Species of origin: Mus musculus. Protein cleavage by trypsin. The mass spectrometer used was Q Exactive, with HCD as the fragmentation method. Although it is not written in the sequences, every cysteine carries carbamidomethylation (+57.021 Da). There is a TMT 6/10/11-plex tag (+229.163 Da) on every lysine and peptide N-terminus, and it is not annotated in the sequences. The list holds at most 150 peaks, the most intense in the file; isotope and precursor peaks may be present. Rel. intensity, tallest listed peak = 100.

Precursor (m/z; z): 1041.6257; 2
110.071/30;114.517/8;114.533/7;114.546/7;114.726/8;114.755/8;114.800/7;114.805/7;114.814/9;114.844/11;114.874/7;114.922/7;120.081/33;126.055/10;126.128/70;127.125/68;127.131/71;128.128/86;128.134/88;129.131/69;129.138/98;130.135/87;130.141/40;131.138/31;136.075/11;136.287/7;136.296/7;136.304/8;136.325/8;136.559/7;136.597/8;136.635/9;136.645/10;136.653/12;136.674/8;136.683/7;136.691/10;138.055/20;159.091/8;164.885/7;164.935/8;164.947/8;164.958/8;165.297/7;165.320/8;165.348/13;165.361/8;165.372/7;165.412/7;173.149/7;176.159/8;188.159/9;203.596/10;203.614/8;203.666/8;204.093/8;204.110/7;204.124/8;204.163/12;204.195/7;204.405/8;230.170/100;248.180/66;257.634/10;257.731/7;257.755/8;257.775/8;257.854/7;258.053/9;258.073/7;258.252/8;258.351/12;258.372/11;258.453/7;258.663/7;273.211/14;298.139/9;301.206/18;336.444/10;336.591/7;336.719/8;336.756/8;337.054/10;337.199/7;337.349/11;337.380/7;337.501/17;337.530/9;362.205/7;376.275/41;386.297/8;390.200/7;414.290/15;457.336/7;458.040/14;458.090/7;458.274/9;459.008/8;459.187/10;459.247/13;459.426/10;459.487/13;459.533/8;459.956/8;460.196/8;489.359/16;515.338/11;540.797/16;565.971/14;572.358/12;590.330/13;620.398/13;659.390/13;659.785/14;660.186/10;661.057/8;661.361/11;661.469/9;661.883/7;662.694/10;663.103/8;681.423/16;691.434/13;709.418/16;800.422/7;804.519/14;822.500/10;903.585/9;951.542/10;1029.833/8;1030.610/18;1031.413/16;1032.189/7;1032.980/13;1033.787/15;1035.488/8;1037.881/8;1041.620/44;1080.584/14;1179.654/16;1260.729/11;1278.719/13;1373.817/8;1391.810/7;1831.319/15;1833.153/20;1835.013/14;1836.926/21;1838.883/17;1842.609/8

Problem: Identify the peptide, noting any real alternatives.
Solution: ALTGHLEEVVLAMLK - firm, 99%

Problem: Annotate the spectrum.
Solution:
376.275	y1 +K
489.359	y2 +L
620.398	y3 +M
691.434	y4 +A
804.519	y5 +L
903.585	y6 +V
1260.729	y9 +EEV
1373.817	y10 +L
301.206	b1 +A
414.290	b2 +L
515.338	b3 +T
572.358	b4 +G
709.418	b5 +H
822.500	b6 +L
951.542	b7 +E
1080.584	b8 +E
540.797	b8(2+)
1179.654	b9 +V
590.330	b9(2+)
1278.719	b10 +V
1391.810	b11 +L
273.211	a1
386.297	a2
681.423	a5
1041.620	p(2+)
110.071	Imm-H
230.170	intact tag
126.128	reporter
127.125	reporter
127.131	reporter
128.128	reporter
128.134	reporter
129.131	reporter
129.138	reporter
130.135	reporter
130.141	reporter
131.138	reporter

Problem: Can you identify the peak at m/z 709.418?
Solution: The ion b5 accounts for m/z 709.418: the first 5 residues (ALTGH), charge 1+.